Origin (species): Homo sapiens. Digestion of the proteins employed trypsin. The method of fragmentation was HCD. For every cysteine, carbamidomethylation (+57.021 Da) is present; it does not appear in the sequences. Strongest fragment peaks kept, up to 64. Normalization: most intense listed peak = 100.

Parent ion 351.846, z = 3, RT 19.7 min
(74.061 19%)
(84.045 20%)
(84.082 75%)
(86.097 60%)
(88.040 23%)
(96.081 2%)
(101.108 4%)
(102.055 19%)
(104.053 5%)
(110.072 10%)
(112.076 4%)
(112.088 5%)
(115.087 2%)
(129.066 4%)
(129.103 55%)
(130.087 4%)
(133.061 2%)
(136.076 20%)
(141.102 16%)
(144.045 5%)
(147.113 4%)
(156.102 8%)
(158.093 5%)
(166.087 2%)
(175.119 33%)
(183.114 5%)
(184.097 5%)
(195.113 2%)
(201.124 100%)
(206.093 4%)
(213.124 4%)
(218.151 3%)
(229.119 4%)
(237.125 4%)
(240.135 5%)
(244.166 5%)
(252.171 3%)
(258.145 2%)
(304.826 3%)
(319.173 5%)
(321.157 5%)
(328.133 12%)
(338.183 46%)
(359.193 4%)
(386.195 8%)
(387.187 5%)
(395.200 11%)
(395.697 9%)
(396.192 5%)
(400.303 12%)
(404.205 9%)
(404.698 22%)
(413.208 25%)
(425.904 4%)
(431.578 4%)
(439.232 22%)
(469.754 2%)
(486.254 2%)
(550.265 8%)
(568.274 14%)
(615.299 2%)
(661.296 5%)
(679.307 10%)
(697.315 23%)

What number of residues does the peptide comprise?
Residues: 8.

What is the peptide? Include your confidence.
DIKEETYR, 99%

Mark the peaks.
175.119 -> y1 | 338.183 -> y2 | 439.232 -> y3 | 568.274 -> y4 | 697.315 -> y5 | 413.208 -> y6^2 | 469.754 -> y7^2 | 229.119 -> b2 | 486.254 -> b4 | 615.299 -> b5 | 158.093 -> y1-17 | 321.157 -> y2-17 | 550.265 -> y4-18 | 679.307 -> y5-18 | 404.205 -> y6-18^2 | 404.698 -> y6-17^2 | 88.040 -> a1 | 201.124 -> a2 | 240.135 -> internal KE-18 | 258.145 -> internal KE | 387.187 -> internal KEE | 74.061 -> immonium T | 84.045 -> immonium E-18 | 84.082 -> immonium K-17 | 86.097 -> immonium L/I | 101.108 -> immonium K | 102.055 -> immonium E | 112.088 -> immonium R-17 | 136.076 -> immonium Y

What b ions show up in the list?
b2, b4 and b5.

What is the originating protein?
Nucleolar protein 8 (NOL8, Q76FK4), residues 1055 to 1062.

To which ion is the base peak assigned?
The identity of the m/z 201.124 peak is a2: the first 2 residues (DI), charge 1+, minus CO.

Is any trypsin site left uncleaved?
The number of missed sites is 1: after K3.